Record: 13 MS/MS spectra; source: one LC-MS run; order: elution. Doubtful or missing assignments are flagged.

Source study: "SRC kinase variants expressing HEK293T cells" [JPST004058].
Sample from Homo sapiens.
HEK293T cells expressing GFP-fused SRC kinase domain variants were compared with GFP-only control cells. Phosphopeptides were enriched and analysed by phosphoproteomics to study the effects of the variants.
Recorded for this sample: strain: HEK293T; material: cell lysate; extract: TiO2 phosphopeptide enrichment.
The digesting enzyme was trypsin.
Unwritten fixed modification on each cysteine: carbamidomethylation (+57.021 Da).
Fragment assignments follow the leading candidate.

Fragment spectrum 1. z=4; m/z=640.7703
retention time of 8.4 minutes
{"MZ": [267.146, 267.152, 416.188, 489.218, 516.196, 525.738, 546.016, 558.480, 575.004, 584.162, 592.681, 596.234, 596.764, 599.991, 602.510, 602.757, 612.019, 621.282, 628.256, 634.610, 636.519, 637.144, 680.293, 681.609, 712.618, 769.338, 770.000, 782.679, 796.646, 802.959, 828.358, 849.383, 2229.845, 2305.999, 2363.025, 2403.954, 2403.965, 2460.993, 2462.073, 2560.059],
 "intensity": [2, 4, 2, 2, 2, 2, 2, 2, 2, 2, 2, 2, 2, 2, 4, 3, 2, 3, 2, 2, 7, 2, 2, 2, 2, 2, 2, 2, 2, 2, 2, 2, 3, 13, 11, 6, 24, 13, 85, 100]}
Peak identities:
267.146	y4^2
516.196	y8^2
712.618	y19^3
2403.965	y22
2460.993	y23
849.383	b9
525.738	b12^2
2229.845	b22
2305.999	y22-98
2363.025	y23-98
416.188	b9-18^2
636.519	prec-17^4
2560.059	prec
Best candidate: VGPGNHGTEGSGGERHS(ph)DTDSDRR - possible; alternatively VGPGNHGTEGSGGERHSDT(ph)DSDRR - unlikely; alternatively VGPGNHGTEGSGGERHSDTDS(ph)DRR - unlikely
The peaks do not settle the modification site.
Taxon: Homo sapiens

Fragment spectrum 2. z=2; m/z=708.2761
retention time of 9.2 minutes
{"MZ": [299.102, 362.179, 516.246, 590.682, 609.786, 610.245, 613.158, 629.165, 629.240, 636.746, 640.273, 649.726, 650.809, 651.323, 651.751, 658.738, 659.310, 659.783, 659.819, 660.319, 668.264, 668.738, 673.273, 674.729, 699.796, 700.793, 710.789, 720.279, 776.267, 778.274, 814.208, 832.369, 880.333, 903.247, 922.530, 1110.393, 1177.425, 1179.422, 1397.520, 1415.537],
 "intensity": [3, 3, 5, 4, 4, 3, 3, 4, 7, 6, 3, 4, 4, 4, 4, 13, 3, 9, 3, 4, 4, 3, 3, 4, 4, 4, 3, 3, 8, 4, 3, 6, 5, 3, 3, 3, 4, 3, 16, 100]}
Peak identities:
776.267	y5
1177.425	y9
640.273	b6
1415.537	prec
Best candidate: THTGENPY(ph)ECK - possible

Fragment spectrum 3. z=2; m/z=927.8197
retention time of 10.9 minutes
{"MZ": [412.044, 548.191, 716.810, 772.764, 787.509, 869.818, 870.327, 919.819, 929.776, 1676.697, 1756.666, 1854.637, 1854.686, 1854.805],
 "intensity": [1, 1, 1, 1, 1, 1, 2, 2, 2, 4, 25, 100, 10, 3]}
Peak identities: none
Best candidate: not identified

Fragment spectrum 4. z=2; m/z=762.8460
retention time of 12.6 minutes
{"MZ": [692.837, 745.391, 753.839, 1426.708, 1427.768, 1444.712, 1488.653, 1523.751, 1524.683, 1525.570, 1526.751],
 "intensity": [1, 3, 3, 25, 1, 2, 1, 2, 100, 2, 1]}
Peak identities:
745.391	y6
753.839	prec-18^2
1524.683	prec
Best candidate: ASVSGPNS(ph)PSETRR - possible; alternatively AS(ph)VSGPNSPSETRR - unlikely; alternatively ASVS(ph)GPNSPSETRR - unlikely
The peaks do not settle the modification site.

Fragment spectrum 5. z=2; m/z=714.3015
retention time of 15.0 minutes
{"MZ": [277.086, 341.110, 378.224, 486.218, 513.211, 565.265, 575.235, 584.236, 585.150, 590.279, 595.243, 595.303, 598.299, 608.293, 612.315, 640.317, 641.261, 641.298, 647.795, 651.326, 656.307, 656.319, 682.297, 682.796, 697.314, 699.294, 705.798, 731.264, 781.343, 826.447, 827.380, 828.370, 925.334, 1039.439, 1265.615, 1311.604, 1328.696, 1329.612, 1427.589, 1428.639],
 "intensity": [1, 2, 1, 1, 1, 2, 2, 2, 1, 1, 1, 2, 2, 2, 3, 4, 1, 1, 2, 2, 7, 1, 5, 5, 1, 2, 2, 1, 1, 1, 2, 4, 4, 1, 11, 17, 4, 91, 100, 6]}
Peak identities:
731.264	y7
925.334	y9
584.236	y11^2
640.317	b5
827.380	y9-98
575.235	y11-18^2
1039.439	b10-98
612.315	a5
682.297	prec-64^2
705.798	prec-17^2
1427.589	prec
682.796	prec-64^2 isotope
Best candidate: LM(ox)ELHGEGSS(ph)SGK - unlikely; alternatively LM(ox)ELHGEGS(ph)SSGK - unlikely; alternatively LM(ox)ELHGEGSSS(ph)GK - unlikely
The peaks do not settle the modification site.
Taxon: Homo sapiens

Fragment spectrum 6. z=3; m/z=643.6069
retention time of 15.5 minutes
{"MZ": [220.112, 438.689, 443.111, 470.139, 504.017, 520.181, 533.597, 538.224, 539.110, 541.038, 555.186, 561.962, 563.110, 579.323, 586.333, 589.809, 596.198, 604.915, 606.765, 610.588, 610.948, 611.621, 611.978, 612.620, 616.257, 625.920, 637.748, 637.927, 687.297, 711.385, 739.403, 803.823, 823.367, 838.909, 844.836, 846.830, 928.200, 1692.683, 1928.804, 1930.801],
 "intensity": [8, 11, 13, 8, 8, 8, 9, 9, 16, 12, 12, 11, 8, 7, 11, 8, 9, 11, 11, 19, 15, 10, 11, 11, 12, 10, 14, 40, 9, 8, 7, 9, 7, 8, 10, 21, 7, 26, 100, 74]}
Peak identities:
1692.683	y14
846.830	y14^2
610.948	prec-98^3
637.927	prec-17^3
1928.804	prec
Best candidate: VHSGEKPY(ph)ECQLCGGK - possible

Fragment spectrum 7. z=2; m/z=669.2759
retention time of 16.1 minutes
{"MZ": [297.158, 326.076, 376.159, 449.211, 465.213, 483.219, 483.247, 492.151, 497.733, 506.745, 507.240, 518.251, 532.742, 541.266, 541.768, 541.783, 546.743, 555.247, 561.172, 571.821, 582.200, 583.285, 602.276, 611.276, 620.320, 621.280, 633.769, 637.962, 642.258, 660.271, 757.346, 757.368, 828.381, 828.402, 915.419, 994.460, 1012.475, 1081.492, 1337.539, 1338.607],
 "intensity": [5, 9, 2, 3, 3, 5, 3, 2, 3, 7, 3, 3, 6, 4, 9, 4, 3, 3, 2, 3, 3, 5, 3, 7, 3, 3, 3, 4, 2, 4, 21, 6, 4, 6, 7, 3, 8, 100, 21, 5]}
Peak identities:
583.285	y5
757.346	y7
828.381	y8
915.419	y9
1012.475	y10
506.745	y10^2
326.076	b3
449.211	y9-18^2
994.460	y10-18
497.733	y10-18^2
1081.492	y11-98
492.151	b5-18
483.219	b6-98
660.271	prec-18^2
1337.539	prec
Best candidate: ASS(ph)PSASSSSSFR - likely; alternatively AS(ph)SPSASSSSSFR - unlikely
The peaks do not settle the modification site.
Taxon: Homo sapiens

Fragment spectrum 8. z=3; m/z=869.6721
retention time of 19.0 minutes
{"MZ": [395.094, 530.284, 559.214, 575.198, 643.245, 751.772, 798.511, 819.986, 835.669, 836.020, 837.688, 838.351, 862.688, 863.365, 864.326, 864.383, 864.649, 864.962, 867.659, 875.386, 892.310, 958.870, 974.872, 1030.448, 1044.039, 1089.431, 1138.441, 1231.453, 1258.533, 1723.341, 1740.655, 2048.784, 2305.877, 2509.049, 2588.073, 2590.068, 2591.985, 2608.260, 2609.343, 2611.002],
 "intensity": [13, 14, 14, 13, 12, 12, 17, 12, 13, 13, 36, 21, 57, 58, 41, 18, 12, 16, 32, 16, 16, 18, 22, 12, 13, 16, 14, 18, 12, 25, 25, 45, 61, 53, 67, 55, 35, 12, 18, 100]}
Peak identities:
2048.784	y18
2305.877	y20
559.214	b4
643.245	b5-17
Best candidate: WDEQTSNTKGDDDEES(ph)DEEAVK - possible

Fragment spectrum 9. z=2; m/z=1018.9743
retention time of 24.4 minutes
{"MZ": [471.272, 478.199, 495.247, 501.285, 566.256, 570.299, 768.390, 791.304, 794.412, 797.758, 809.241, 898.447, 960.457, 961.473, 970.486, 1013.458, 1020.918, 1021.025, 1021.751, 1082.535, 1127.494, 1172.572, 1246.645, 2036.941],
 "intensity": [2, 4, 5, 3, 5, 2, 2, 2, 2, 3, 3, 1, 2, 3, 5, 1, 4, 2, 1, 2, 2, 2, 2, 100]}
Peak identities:
471.272	y4
768.390	y7
1246.645	y13
898.447	y18^2
791.304	b8
1127.494	b12
Best candidate: GPSPSS(ph)PTPPAAAAPAEQAPR - unlikely; alternatively GPSPSSPT(ph)PPAAAAPAEQAPR - unlikely; alternatively GPS(ph)PSSPTPPAAAAPAEQAPR - unlikely; alternatively GPSPS(ph)SPTPPAAAAPAEQAPR - unlikely
The peaks do not settle the modification site.

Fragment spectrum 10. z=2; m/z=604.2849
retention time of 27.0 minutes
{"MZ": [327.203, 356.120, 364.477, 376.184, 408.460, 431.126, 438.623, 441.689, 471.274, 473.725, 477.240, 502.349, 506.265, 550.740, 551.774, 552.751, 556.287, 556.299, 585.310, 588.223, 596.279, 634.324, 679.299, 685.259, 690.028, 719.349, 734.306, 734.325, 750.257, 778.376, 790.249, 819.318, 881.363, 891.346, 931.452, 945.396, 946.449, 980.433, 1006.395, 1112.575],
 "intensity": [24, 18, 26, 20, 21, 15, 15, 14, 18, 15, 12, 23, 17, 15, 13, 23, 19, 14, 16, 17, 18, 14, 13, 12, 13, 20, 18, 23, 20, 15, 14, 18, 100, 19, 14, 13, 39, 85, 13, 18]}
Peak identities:
376.184	y3
881.363	y7
980.433	y8
327.203	b3
588.223	y5-17
585.310	b5-18
Best candidate: NLVFEDNDNK - probable
Modified residues: none | Taxon: Homo sapiens

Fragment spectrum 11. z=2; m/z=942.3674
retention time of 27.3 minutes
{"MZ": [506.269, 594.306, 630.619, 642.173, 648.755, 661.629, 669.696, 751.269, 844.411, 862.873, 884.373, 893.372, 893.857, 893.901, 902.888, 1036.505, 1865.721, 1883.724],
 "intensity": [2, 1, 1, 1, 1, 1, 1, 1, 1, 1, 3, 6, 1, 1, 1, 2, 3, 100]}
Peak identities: none
Best candidate: no reliable match

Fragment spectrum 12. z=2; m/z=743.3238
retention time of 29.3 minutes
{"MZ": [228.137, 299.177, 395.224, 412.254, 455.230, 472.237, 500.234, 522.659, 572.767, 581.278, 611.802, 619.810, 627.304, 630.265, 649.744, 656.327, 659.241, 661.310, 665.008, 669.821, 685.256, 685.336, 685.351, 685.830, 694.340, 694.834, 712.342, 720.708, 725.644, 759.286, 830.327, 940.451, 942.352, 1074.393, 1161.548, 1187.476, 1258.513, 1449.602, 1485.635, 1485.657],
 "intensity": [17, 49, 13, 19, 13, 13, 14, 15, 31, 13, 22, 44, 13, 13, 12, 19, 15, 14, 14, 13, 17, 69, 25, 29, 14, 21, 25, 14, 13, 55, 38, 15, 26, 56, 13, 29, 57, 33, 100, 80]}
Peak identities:
759.286	y6
830.327	y7
1074.393	y9
1187.476	y10
1258.513	y11
228.137	b2
412.254	b4
656.327	b6
661.310	y6-98
395.224	b4-17
619.810	b12-98^2
694.340	prec-98^2
1485.635	prec
Best candidate: NLALDEAGQRS(ph)TM - possible; alternatively NLALDEAGQRST(ph)M - unlikely
The peaks do not settle the modification site.
Taxon: Homo sapiens

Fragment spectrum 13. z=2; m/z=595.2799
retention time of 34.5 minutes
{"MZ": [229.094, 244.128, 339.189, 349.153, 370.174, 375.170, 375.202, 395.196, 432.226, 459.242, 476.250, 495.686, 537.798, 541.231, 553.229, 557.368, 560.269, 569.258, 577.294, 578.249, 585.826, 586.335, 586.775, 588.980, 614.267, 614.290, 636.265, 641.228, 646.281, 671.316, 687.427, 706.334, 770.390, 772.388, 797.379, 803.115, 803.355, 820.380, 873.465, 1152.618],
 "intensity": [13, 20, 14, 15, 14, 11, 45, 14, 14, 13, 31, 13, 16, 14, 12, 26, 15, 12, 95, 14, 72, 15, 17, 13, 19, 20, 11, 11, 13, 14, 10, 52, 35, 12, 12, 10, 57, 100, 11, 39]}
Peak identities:
671.316	y5
770.390	y6
349.153	b3
586.775	prec-17^2
Best candidate: ANYAVDAYFR - possible